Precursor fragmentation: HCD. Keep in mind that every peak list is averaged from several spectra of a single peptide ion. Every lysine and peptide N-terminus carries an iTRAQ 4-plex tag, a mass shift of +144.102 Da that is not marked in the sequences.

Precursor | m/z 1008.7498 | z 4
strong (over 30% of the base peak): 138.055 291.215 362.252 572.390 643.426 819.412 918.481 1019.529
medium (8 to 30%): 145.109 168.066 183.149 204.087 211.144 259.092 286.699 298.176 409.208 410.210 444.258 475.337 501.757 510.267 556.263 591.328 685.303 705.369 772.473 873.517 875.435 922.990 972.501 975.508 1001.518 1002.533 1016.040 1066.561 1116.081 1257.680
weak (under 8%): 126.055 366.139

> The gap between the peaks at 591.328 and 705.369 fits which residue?
gap=114.041; residue=asparagine (N); residue mass=114.043

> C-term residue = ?
Lysine [K].

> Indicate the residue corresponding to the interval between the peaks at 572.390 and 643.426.
They sit 71.036 apart, and that matches alanine (A) (residue mass 71.037).

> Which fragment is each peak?
cleaved tag	145.109
internal PL-CO	183.149
internal PL	211.144
internal EE	259.092
y4++	286.699
y1	291.215
internal VTP	298.176
y2	362.252
b3	444.258
y3	475.337
internal PLSEE	556.263
y4	572.390
b4	591.328
y5	643.426
internal PLSEEE	685.303
b5	705.369
y6	772.473
b6	819.412
y7	873.517
b7	918.481
y15-H3PO4++	922.990
b8-H2O	1001.518
b8-H2O iso1	1002.533
y17-H3PO4++	1016.040
b8	1019.529
y18-H3PO4++	1066.561
y11	1257.680

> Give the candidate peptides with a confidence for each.
* VAEFNNVTPLSEEEVTSVKDMS(+79.97)PSAETEAPLAK 0.90
* VAEFNNVTPLSEEEVTS(+79.97)VKDMSPSAETEAPLAK 0.05

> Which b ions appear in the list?
b3, b4, b5, b6, b7 and b8.

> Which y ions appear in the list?
y1, y2, y3, y4, y5, y6, y7 and y11.